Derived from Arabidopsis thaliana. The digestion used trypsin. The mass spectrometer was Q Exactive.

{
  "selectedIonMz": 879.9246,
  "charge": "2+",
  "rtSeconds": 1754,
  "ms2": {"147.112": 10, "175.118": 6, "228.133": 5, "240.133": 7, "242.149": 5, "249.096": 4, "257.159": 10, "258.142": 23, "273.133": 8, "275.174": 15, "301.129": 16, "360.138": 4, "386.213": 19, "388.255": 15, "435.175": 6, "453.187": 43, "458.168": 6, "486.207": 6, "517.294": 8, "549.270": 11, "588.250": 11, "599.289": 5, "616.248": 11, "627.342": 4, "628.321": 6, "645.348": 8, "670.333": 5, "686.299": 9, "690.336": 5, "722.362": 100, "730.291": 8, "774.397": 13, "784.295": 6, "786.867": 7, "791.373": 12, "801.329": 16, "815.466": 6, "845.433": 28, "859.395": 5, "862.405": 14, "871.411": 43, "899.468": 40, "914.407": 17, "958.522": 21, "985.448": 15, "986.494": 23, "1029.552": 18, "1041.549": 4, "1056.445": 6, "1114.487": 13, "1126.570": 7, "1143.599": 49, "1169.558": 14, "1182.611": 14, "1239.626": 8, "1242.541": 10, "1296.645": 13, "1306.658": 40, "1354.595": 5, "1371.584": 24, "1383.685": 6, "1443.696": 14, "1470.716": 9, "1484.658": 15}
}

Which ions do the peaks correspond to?
ion	m/z
y12++	722.362
y10	1143.599
b3	453.187
parent-NH3++	871.411
y11	1306.658
y7	845.433
b11	1371.584
y2-NH3	258.142
y8	958.522
y9	1029.552
b7	914.407
b6	801.329
internal-HY	301.129
b8	985.448
b12	1484.658
y3	388.255
y2	275.174
y12	1443.696
b9	1114.487
y6	774.397
a4	588.250
b4	616.248
b10	1242.541
y2-H2O	257.159
y1	147.112
b11++	686.299
internal-HY-CO	273.133
y4	517.294
b5	730.291
y5	645.348
y10-NH3	1126.570
y5-NH3	628.321
b3-H2O	435.175
internal-HYNA	486.207
b6-NH3	784.295
internal-IQ	242.149
y5-H2O	627.342

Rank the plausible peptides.
WEHYNALAEQEIQK
Match confidence: 99%

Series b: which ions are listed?
b3, b4, b5, b6, b7, b8, b9, b10, b11 and b12.

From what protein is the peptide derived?
RNA-binding NOB1-like protein (NOB1, Q9FLL1), residues 290 to 303 (not unique: other genes encoding it, 3).